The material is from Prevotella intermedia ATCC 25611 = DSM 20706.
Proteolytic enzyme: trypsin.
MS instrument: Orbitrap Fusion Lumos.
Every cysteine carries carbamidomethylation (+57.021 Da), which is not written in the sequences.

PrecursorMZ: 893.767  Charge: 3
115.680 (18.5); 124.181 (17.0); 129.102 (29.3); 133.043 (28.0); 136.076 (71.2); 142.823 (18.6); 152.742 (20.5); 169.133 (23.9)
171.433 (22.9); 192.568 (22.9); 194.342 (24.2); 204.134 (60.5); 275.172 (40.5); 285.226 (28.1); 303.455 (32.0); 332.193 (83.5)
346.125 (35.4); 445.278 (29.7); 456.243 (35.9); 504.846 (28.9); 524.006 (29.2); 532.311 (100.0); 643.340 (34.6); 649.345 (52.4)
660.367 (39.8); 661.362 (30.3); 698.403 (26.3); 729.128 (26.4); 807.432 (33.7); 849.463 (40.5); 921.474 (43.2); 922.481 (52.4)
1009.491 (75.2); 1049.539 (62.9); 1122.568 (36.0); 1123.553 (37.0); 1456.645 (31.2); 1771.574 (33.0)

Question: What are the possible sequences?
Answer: LGQHNVSLCITEDYQNFQSLGAGK - 90% or VGQHNISLCITEDYQNFQSLGGAK - 5%

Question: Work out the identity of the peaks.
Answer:
129.102 → y1-18
133.043 → C(cam) immonium
136.076 → Y immonium
204.134 → y2
275.172 → y3
332.193 → y4
346.125 → internal-TED
445.278 → y5
532.311 → y6
643.340 → y7-17
649.345 → b6
660.367 → y7
807.432 → y8
849.463 → b8
921.474 → y9
1009.491 → b9
1049.539 → y10
1122.568 → b10

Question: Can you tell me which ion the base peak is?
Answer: The peak at m/z 532.311 belongs to y6, i.e. the last 6 residues (SLGAGK), charge 1+.

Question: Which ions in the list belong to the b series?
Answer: b6, b8, b9 and b10.

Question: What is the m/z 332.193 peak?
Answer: m/z: 332.193 | Ion: y4 | Description: the last 4 residues (GAGK), charge 1+